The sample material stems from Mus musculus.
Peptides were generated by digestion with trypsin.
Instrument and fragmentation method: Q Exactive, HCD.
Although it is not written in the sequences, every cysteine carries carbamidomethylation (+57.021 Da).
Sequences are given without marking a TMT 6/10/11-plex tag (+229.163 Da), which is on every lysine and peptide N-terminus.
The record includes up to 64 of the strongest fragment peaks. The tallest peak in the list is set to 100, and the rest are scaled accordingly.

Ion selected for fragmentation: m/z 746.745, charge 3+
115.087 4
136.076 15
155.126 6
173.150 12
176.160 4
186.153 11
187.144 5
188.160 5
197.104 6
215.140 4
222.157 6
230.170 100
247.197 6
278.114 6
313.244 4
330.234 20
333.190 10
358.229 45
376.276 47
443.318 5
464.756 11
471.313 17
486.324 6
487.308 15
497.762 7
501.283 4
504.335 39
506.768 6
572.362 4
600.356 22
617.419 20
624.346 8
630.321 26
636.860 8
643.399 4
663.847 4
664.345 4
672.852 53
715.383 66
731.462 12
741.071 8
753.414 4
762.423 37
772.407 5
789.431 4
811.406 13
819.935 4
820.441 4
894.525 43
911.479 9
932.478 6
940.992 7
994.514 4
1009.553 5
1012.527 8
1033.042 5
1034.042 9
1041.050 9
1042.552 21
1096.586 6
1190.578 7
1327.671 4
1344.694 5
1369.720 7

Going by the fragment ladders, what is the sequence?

The 3+ precursor at m/z 746.745 corresponds to a neutral mass of 2237.213 Da.

Start at 19.018 (water plus a proton) and follow the y series from the C-terminus:
y1 376.276: +357.258 = K(+229.16)
y2 504.335: +128.059 = Q
y3 617.419: +113.084 = L/I
y4 731.462: +114.043 = N
y5 894.525: +163.063 = Y
y6 1009.553: +115.028 = D
y7 1096.586: +87.033 = S
Beyond the last y ion, up to the whole peptide (MH+): 1141.63 = an open gap

b ions: N-terminus first, starting mass one proton (1.007):
b1 358.229: +357.222 = Q with the terminal +229.16
b2 471.313: +113.084 = L/I
b3 600.356: +129.043 = E
b4 715.383: +115.027 = D
b5 772.407: +57.024 = G
b ion 1344.694: +572.287 = an open gap

Joining the ladders at b 772.407 and y 1096.586: 370.23 = an open gap

Partial sequence: QLEDG<gap 370.23>SDYNLQK. L stands for leucine or isoleucine, which have the same mass.

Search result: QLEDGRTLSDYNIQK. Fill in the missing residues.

370.23 Da is RTL, whose residues add up to 370.233.
Calculated mass 2237.206 Da; observed 2237.213 Da.

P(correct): 99%
Assigned peaks:
m/z 136.076: immonium Y
m/z 187.144: int(TL-CO)
m/z 215.140: int(TL)
m/z 230.170: cleaved tag
m/z 278.114: int(YN)
m/z 330.234: a1
m/z 358.229: b1
m/z 376.276: y1
m/z 443.318: a2
m/z 464.756: b6++
m/z 471.313: b2
m/z 486.324: y2-H2O
m/z 487.308: y2-NH3
m/z 504.335: y2
m/z 506.768: b7-NH3++
m/z 572.362: a3
m/z 600.356: b3
m/z 617.419: y3
m/z 663.847: b10-H2O++
m/z 664.345: b10-NH3++
m/z 672.852: b10++
m/z 715.383: b4
m/z 731.462: y4
m/z 741.071: prec-NH3+++
m/z 753.414: y11-H2O++
m/z 762.423: y11++
m/z 772.407: b5
m/z 811.406: b12++
m/z 819.935: y12++
m/z 820.441: y12++ isotope
m/z 894.525: y5
m/z 911.479: b6-NH3
m/z 932.478: y14-NH3++
m/z 940.992: y14++
m/z 1009.553: y6
m/z 1012.527: b7-NH3
m/z 1096.586: y7
m/z 1327.671: b10-NH3
m/z 1344.694: b10